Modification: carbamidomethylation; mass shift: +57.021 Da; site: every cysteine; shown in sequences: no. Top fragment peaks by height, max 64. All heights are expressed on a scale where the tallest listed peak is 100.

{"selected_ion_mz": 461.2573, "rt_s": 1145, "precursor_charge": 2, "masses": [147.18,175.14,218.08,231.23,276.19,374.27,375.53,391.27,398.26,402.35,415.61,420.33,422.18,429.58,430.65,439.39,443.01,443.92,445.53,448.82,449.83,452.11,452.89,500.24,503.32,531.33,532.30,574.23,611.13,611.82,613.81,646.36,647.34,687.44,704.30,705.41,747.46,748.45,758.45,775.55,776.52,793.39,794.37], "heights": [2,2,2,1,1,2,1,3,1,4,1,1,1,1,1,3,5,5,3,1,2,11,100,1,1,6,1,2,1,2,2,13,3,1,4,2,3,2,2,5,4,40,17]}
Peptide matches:
  KFDEALAK [confident]
PTMs: none | Calculated mass: 920.4967 Da | Intensity explained: 41% | Cleavages seen: 5 of 7 | Source protein: Stress-induced protein sti1, putative (Tb05.26K5.210, Q57ZX0) | Protein's organism: Trypanosoma brucei | Precursor neutral mass: 920.500 Da | Order not fixed by the main ion series: A5-L6, A7-K8
Peak labels: y7 = 793.39 | y7 13C = 794.37 | y6 = 646.36 | prec-H2O++ = 452.11 | y5 = 531.33 | y4 = 402.35 | b6 = 704.30 | y6 13C = 647.34 | a7 = 747.46 | b3 = 391.27 | b7-NH3 = 758.45 | b6 13C = 705.41 | y5 13C = 532.30

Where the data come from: Organism: Trypanosoma brucei. Sample details: material: cell lysate; treatment: affinity pull-down with TbUMSBP2 bait; extract: high-salt eluate, SDS-PAGE gel band, tryptic digest. The protein sample was treated with trypsin for digestion. The fragmentation method was CID, and the measurements were made on LTQ Orbitrap. The fragment scans are low resolution (about ±0.5 m/z).